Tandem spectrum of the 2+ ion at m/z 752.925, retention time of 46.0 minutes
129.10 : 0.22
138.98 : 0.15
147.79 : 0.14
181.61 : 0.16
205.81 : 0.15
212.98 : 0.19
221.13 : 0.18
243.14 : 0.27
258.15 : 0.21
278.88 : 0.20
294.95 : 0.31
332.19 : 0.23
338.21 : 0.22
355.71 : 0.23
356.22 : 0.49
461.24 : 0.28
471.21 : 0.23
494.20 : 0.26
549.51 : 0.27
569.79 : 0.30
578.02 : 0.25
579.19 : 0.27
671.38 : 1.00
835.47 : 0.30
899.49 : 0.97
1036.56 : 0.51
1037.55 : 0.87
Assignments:
ion	m/z
y1-H2O	129.10
b2	243.14
y2-NH3	258.15
y3	332.19
b3-H2O	338.21
b3	356.22
y4	461.24
y6	671.38
y8	899.49
y9	1036.56
Hits:
1. EILLHEVPIEGQK (prob. 99%)
Formula: C68H113N17O21
Monoisotopic mass: 1503.8297 Da
Measured neutral mass: 1503.835 Da
Stretches of unproven order: E1-I2, E6-V7, P8-I9, G11-K13

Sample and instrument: Source organism: Homo sapiens. How were the ions fragmented? By HCD.